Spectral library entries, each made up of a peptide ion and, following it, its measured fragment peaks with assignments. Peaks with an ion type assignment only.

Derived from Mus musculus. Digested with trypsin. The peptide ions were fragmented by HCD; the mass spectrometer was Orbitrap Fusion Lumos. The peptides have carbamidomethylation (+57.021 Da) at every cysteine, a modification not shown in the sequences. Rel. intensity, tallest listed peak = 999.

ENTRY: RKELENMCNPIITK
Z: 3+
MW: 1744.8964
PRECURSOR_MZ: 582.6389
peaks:
129.1020 (999) y1-18
130.0863 (419) y1-17
147.1125 (659) y1
248.1607 (688) y2
361.2452 (546) y3
377.1926 (274) b6-17^2+
571.3829 (791) y5
588.2661 (325) b9^2+
656.3683 (644) b5
684.8335 (302) b11-17^2+
685.4260 (471) y6
770.4138 (450) b6
845.4532 (975) y7
Est. probability: 99%

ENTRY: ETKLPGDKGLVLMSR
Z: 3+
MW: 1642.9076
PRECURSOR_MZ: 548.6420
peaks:
175.1200 (128) y1
393.1894 (118) y3
452.2752 (172) y8^2+
454.2678 (413) b4-18
506.2781 (354) y4
542.6423 (495) precursor-18^3+
586.8265 (999) y11^2+
605.3530 (266) y5
626.3625 (312) b6
643.3660 (182) y12^2+
775.4496 (351) y7
Est. probability: 99%

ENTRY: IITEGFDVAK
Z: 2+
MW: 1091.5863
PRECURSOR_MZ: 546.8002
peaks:
120.0806 (27) imm(F)
129.1022 (175) y1-18
147.1130 (46) y1
199.1805 (619) a2
218.1495 (37) y2
227.1751 (220) b2
317.2181 (41) y3
432.2428 (41) y4
481.2517 (30) y9-18^2+
537.7962 (46) precursor-18^2+
636.3338 (164) y6
765.3735 (107) y7
866.4249 (999) y8
979.5154 (87) y9
Est. probability: 99%

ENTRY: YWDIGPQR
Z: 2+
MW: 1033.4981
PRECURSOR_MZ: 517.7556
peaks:
136.0756 (362) imm(Y)
175.1186 (111) y1
322.1563 (334) a2
350.1483 (218) b2
457.2527 (370) y4
465.1751 (208) b3
570.3352 (347) y5
685.3627 (999) y6
871.4362 (195) y7
Est. probability: 98%